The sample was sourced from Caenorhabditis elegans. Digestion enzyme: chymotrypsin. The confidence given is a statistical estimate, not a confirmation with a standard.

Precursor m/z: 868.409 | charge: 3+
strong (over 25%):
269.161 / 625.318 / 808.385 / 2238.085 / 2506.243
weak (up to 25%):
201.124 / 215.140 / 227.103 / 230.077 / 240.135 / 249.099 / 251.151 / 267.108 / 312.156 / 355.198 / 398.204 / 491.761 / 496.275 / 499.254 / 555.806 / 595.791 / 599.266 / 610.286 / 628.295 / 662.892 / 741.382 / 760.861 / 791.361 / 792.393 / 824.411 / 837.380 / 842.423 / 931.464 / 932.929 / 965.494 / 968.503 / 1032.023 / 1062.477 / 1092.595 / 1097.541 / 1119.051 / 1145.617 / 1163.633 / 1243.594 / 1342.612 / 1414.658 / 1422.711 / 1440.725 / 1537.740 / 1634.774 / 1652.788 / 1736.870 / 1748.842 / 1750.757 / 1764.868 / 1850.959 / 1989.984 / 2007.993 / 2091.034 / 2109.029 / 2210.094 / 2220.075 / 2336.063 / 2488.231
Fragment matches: 269.161 is y2 +HL, 398.204 is y3 +E, 499.254 is y4 +T, 628.295 is y5 +E, 741.382 is y6 +I, 968.503 is y8 +NL, 1342.612 is y12, 1062.477 is b8, 595.791 is b9^2 +K, 760.861 is b13^2, 251.151 is y2-H2O, 610.286 is y5-H2O, 1652.788 is y15-H2O, 496.275 is b4-H3PO4, 625.318 is b5-H3PO4, 1092.595 is b9-H3PO4, 1163.633 is b10-H3PO4, 1243.594 is b10-H2O, 1422.711 is b13-H3PO4, 1537.740 is b14-H3PO4, 1764.868 is b16-H3PO4, 1119.051 is b20-H3PO4^2, 355.198 is internal PEK
Top candidate: RRNS(ph)ELPEKASGDDNLIETEHL (45%); else anything else (55%)